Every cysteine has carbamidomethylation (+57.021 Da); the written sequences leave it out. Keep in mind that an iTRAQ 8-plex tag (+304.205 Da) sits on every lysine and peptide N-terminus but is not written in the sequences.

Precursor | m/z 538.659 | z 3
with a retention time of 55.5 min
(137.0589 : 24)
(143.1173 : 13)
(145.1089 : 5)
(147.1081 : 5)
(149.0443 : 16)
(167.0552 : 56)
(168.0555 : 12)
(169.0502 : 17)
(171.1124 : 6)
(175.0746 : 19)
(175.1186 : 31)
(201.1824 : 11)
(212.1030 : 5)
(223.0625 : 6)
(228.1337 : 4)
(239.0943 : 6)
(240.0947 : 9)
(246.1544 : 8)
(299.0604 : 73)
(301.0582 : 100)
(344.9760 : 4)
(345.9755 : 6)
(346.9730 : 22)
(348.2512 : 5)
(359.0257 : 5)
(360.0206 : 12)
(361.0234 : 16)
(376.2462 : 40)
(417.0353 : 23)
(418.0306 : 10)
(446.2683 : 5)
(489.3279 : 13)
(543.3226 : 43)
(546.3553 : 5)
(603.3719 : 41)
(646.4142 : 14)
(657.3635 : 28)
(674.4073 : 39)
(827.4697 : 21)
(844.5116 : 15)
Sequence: ALGGALGINPSLAR
Posterior probability: 99%
Molecular formula: C64[13C]7H124N21[15N]O20; Theoretical neutral mass: 1612.9567 Da; Matched intensity: 40%; Neutral mass: 1612.955 Da; Stretches of unproven order: S11-L12
Annotated peaks: 175.1186 = y1, 228.1337 = internal-LGG, 246.1544 = y2, 348.2512 = a1, 376.2462 = b1, 446.2683 = y4, 489.3279 = b2, 543.3226 = y5, 546.3553 = b3, 603.3719 = b4, 646.4142 = a5, 657.3635 = y6, 674.4073 = b5, 827.4697 = y8, 844.5116 = b7

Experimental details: Material from Drosophila melanogaster was analysed. Recorded for this sample: material: male reproductive system (testis, accessory gland, ejaculatory duct, ejaculatory bulb); extract: TiO2 phosphopeptide enrichment; mixed conditions: Wolbachia wMel-infected and uninfected males, 3 replicates each. enzyme=trypsin. MS/MS on Q Exactive HF, fragmentation by HCD.